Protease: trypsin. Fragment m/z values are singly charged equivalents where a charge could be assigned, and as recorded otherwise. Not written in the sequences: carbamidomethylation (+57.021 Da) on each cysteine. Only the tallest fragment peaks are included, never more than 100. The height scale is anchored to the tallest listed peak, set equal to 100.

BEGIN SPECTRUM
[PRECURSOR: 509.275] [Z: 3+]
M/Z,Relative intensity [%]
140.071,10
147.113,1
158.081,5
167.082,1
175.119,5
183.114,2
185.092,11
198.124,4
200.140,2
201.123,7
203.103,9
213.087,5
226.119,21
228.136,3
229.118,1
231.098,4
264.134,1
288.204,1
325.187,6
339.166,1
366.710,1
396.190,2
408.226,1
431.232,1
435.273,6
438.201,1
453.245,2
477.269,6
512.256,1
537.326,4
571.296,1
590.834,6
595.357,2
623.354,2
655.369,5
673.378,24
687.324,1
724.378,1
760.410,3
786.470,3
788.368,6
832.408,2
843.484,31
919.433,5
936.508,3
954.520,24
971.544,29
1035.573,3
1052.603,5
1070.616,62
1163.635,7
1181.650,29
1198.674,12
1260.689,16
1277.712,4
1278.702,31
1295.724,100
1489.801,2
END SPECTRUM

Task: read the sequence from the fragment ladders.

Taking the precursor at m/z 509.275 with its charge of 3+, we get a neutral mass of 1524.803 Da.

y series read C-terminus first; origin at water plus a proton (19.018):
y1 175.119: +156.101 = R
y2 288.204: +113.085 = L/I
y3 435.273: +147.069 = F
y5 673.378: +238.105 = possibly H + T (order not shown)
y6 786.470: +113.092 = L/I
y7 843.484: +57.014 = G
y8 971.544: +128.060 = Q
y9 1070.616: +99.072 = V
y10 1198.674: +128.058 = Q
y11 1295.724: +97.050 = P
From the final y ion to the full peptide (MH+): 230.09 = possibly E + T (order not shown)

Combined: [gap 230.09]PQVQGL[gap 238.105]FLR. These steps give only the mass of each gap. I and L are not distinguished.

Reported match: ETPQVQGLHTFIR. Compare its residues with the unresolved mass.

230.09 = ET (calculated 230.090)
238.105 = HT (calculated 238.107)
The whole peptide comes to 1524.805 Da, against 1524.803 measured.

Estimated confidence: firm, 99%
Ion assignments: 175.119 [y1+], 198.124 [internal PQ-CO], 200.140 [internal QV-CO], 203.103 [a2+], 213.087 [b2-H2O+], 226.119 [internal PQ], 228.136 [internal QV], 231.098 [b2+], 288.204 [y2+], 325.187 [internal PQV], 435.273 [y3+], 438.201 [b4-H2O+], 453.245 [internal PQVQ], 477.269 [y8-H2O++], 590.834 [y10-H2O++], 623.354 [internal PQVQGL], 655.369 [y5-H2O+], 673.378 [y5+], 786.470 [y6+], 843.484 [y7+], 954.520 [y8-NH3+], 971.544 [y8+], 1052.603 [y9-H2O+], 1070.616 [y9+], 1181.650 [y10-NH3+], 1198.674 [y10+], 1277.712 [y11-H2O+], 1278.702 [y11-NH3+], 1295.724 [y11+]